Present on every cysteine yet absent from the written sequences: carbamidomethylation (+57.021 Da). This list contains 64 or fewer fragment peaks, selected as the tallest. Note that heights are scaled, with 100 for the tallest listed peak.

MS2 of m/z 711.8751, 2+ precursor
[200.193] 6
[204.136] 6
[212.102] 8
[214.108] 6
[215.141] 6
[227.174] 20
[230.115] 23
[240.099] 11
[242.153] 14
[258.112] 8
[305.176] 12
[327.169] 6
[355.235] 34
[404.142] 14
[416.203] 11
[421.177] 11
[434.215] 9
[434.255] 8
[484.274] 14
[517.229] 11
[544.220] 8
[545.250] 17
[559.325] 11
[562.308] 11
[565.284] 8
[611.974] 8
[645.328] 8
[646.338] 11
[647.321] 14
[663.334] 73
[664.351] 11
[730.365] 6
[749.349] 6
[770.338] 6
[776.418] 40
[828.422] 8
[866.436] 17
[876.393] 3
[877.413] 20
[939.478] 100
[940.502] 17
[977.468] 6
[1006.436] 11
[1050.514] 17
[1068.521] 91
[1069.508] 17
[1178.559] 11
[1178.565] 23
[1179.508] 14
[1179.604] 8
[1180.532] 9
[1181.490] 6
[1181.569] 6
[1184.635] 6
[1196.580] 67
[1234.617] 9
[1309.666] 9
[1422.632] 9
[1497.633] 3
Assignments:
305.176: y3
663.334: y6
776.418: y7
939.478: y8
1068.521: y9
1196.580: y10
1309.666: y11
227.174: b2
355.235: b3
484.274: b4
545.250: y5-NH3
645.328: y6-H2O
1050.514: y9-H2O
1178.565: y10-H2O
646.338: y11-H2O(2+)
212.102: TQ-H2O internal
215.141: IT internal
230.115: TQ internal
Peptide call: ILQEYITQEGTK (prob. 0.99)
Modifications: none
Elemental formula: C63H103N15O22
Monoisotopic mass: 1421.7402 Da
Precursor error: -3.2 ppm
Cleavages seen: 7 of 11
Order not shown by the fragments: T7-E9, G10-K12

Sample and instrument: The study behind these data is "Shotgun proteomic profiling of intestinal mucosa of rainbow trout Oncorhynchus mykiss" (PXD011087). Sample species: Oncorhynchus mykiss. Recorded for this sample: material: posterior intestinal mucosa; treatment: Yersinia ruckeri biotype 2 (A7959-11) bath exposure; time: 3 days post exposure; extract: FASP tryptic digest. The digesting enzyme was trypsin. Instrument | TripleTOF 5600.